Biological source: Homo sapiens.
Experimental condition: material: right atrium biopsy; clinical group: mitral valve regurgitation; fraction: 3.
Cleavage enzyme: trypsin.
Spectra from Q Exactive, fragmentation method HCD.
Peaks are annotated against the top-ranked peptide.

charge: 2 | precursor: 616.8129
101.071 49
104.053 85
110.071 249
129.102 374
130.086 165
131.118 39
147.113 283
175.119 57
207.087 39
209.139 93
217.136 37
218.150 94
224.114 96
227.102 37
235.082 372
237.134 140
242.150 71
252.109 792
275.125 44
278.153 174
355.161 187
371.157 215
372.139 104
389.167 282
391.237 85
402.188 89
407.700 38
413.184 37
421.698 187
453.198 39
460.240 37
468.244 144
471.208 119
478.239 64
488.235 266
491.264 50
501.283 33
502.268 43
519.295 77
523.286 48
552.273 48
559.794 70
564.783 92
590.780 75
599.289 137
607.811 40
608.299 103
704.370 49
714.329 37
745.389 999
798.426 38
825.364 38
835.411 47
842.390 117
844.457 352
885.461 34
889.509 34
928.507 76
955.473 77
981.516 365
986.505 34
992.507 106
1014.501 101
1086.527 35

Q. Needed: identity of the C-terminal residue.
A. It is lysine (K).

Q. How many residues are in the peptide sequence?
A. A total of 10 residues.

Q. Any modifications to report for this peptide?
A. No, there is none to report.

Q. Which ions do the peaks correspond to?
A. y1 = 147.11; y2 = 278.15; y3 = 391.24; y4 = 519.30; y6 = 745.39; y7 = 844.46; y8 = 981.52; y8(2+) = 491.26; y9(2+) = 559.79; b2 = 252.11; b3 = 389.17; b4 = 488.24; b6 = 714.33; b7 = 842.39; b7(2+) = 421.70; b8 = 955.47; b8(2+) = 478.24; y1-18 = 129.10; y1-17 = 130.09; y4-18 = 501.28; y4-17 = 502.27; b2-17 = 235.08; b3-18 = 371.16; b3-17 = 372.14; b4-17 = 471.21; b7-17 = 825.36; b7-17(2+) = 413.18; a2 = 224.11; a4 = 460.24; precursor-18(2+) = 607.81; precursor-17(2+) = 608.30; internal HV-28 = 209.14; internal PE = 227.10; internal HV = 237.13; internal QL = 242.15; internal HH = 275.13; internal PEQ = 355.16; internal PEQL = 468.24; internal PEQLM = 599.29; imm(Q) = 101.07; imm(M) = 104.05; imm(H) = 110.07

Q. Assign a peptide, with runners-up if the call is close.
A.
1. NHHVPEQLMK, probability 99%